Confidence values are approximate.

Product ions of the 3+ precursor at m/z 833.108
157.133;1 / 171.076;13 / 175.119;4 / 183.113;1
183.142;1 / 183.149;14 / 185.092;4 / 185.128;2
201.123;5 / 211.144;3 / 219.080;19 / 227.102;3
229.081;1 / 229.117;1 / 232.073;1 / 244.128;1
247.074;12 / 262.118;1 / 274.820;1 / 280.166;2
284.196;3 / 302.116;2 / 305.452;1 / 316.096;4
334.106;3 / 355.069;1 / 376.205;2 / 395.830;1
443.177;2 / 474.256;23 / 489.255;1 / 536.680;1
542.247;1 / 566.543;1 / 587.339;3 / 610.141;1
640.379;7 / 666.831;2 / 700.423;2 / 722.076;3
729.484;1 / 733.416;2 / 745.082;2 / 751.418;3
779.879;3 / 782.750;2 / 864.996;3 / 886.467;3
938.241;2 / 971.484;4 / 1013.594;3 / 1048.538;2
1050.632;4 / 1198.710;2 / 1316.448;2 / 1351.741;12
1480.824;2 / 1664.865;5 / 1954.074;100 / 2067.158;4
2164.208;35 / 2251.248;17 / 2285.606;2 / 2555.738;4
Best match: DMSPLPESEVTLGKDVVILPETK, 90%
Molecular formula: C110H185N25O38S; Calculated monoisotopic mass: 2496.3033 Da; Intensity explained: 71%; Bonds covered: 9 of 22; Source protein: Microtubule-associated protein 4 (Map4, P27546); Location: 473-495; Precursor neutral mass: 2496.302 Da; Residues the ladder does not order: D1-M2, P6-L12, G13-K14, D15-V17, P20-K23
Fragment matches:
183.113,int(VT-H2O)
183.149,int(PL-CO)
185.092,int(SP)
201.123,int(VT)
211.144,int(PL)
219.080,a2
227.102,int(PE)
229.117,y4-NH3++
244.128,int(KD)
247.074,b2
316.096,b3-H2O
334.106,b3
443.177,int(PESE)
474.256,y4
542.247,int(PESEV)
587.339,y5
700.423,y6
722.076,y20+++
1013.594,y9
1198.710,y11
1954.074,y18
2067.158,y19
2164.208,y20
2251.248,y21

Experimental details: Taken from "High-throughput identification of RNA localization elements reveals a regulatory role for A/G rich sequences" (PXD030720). Sampled organism(s): Mus musculus. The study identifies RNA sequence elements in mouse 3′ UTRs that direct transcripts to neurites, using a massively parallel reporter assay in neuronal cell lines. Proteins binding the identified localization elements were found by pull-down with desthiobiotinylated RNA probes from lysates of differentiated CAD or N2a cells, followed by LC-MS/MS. Recorded for this sample: material: RNA pull-down eluate from differentiated neuronal cell lysate; extract: desthiobiotinylated RNA affinity purification. Protease used: trypsin. Instrument for these spectra: Q Exactive HF. Peaks come from MaxQuant's processed lists, in which most multiply charged fragments are given as 1+.